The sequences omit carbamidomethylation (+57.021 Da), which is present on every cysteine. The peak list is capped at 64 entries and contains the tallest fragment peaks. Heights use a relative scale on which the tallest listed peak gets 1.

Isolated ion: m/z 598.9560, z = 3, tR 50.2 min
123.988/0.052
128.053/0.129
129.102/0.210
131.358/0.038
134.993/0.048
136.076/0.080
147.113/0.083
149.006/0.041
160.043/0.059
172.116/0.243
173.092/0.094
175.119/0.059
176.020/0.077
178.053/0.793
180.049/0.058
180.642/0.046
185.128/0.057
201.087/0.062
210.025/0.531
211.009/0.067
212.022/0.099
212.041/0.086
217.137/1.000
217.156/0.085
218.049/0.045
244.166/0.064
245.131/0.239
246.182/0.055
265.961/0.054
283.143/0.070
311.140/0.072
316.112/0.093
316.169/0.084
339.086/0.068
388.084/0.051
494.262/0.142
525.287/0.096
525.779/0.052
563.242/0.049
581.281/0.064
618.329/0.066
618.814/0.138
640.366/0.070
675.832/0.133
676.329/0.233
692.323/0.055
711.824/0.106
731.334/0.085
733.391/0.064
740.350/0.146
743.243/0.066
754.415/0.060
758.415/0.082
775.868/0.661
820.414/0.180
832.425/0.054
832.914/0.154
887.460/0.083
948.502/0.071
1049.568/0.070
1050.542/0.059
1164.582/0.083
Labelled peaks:
129.102: y1-H2O
147.113: y1
217.137: a2
245.131: b2
316.112: AED internal
316.169: b3
525.287: y9++
675.832: y12++
731.334: y13-H2O++
733.391: y6
740.350: y13++
775.868: y14++
820.414: y7
832.425: y15++
948.502: y8
1049.568: y9
1164.582: y10
Top hit: MLAEDADTKSDEVSRK
Reliability: 99%
Chemical formula: C72H123N21O30S
Intensity explained: 41%
Bond coverage: 10 of 15
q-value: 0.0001
Protein match: Tropomyosin-2 (Tm2, P09491)
Taxon: Drosophila melanogaster

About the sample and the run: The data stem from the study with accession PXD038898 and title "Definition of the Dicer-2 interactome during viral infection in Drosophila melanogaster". Sample source (organism): Drosophila melanogaster. Protease for the digest: trypsin. Instrument | Q Exactive.